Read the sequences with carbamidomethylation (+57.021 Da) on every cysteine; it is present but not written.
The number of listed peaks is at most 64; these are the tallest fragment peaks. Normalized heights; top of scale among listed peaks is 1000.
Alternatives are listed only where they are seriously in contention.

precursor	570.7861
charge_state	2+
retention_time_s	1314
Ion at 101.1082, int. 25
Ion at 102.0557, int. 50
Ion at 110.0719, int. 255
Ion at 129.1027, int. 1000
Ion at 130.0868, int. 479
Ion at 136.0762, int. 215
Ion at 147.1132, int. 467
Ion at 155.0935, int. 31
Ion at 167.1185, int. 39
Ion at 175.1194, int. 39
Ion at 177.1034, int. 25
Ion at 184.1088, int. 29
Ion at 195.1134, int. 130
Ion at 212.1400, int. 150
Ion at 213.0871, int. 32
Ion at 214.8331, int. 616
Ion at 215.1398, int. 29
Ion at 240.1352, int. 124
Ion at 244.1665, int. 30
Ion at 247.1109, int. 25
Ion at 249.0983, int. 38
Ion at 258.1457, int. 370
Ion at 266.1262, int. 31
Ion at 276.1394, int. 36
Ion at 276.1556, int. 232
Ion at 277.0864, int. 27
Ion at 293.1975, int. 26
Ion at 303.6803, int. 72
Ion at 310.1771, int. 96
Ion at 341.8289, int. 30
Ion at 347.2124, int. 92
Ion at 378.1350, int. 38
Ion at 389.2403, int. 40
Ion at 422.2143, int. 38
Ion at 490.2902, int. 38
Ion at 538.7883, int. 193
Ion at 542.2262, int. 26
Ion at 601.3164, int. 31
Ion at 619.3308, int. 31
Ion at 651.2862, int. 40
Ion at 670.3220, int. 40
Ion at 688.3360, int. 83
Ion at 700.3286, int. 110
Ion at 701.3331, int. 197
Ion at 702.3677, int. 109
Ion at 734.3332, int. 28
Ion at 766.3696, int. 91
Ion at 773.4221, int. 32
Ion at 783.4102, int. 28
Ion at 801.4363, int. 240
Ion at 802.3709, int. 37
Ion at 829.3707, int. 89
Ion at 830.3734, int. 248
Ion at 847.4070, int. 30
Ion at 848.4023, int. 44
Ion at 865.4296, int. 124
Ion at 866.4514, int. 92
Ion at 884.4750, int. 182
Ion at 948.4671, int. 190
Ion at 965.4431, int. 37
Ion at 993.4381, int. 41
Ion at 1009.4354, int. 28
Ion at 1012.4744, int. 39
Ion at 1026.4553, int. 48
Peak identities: a1 (101.1082) | imm(E) (102.0557) | y1-H2O (129.1027) | y1-NH3 (130.0868) | y1 (147.1132) | b2-CH4SO (212.1400) | y2-H2O (258.1457) | b2 (276.1394) | y2 (276.1556) | a3 (347.2124) | internal M(+15.99)ET (378.1350) | y3 (389.2403) | y4 (490.2902) | parent-CH4SO(2+) (538.7883) | y5-H2O (601.3164) | y5 (619.3308) | b5 (651.2862) | b6-CH4SO (688.3360) | y6-CH4SO (702.3677) | b6-H2O (734.3332) | y6 (766.3696) | y7-CH4SO (801.4363) | b7-H2O (847.4070) | b7-NH3 (848.4023) | b7 (865.4296) | y8 (1012.4744)
Top candidate: KM(+15.99)VM(+15.99)ETIEK
ID confidence: near certain
Alternatives: none found
Precursor error: +0.9 ppm | Explained intensity: 55% | Neutral mass: 1139.558 Da | Residues whose order the peaks leave open: none

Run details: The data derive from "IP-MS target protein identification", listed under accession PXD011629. The sample: material: SDS-PAGE gel band of immunoprecipitate; treatment: immunoprecipitation with monoclonal antibody; extract: antibody pull-down, in-gel digest. The sample was digested using trypsin. Fragmented by HCD.